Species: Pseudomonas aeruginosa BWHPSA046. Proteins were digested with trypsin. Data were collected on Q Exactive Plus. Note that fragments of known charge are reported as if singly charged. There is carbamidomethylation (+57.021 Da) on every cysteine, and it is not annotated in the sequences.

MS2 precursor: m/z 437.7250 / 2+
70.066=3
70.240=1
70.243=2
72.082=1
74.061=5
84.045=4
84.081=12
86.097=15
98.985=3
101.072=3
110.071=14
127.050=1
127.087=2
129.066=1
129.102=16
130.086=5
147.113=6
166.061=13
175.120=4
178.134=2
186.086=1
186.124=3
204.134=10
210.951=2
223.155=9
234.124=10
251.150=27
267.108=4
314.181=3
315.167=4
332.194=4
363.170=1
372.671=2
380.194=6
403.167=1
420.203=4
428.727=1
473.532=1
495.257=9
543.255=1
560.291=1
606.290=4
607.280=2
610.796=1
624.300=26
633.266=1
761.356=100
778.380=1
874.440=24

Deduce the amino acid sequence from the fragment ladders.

The precursor at m/z 437.7250, charge 2+, has a neutral mass of 873.435 Da.

y-ion series, C-terminus onward, starting at 19.018 (water plus a proton):
y1 147.113: +128.095 = K
y2 204.134: +57.021 = G
y3 332.194: +128.060 = Q
y4 495.257: +163.063 = Y
y5 624.300: +129.043 = E
y6 761.356: +137.056 = H
From the end of the y ladder to the whole peptide (MH+): 113.09 = L/I

b series, read from the N-terminus, beginning at a proton (1.007):
b2 251.150: +250.143 = maybe H + L/I; order not shown
b3 380.194: +129.044 = E
b4 543.255: +163.061 = Y
Interval from the last b ion to the full peptide (MH+ less H2O): 313.18 = a gap, left open

Peptide matched to the spectrum: LHEYQGK, computed mass 873.434 Da. Caveat: nothing in these steps tells L from I.

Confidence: 0.99
Marked peaks: 147.11 (y1 +K), 204.13 (y2 +G), 332.19 (y3 +Q), 495.26 (y4 +Y), 624.30 (y5 +E), 761.36 (y6 +H), 251.15 (b2 +LH), 380.19 (b3 +E), 543.26 (b4 +Y), 129.10 (y1-H2O), 130.09 (y1-NH3), 186.12 (y2-H2O), 314.18 (y3-H2O), 315.17 (y3-NH3), 606.29 (y5-H2O), 607.28 (y5-NH3), 372.67 (y6-NH3²⁺), 223.16 (a2), 874.44 (p), 186.09 (internal QG), 267.11 (internal HE), 84.05 (E-H2O immonium), 84.08 (K-NH3 immonium), 86.10 (L/I immonium), 101.07 (Q immonium), 110.07 (H immonium)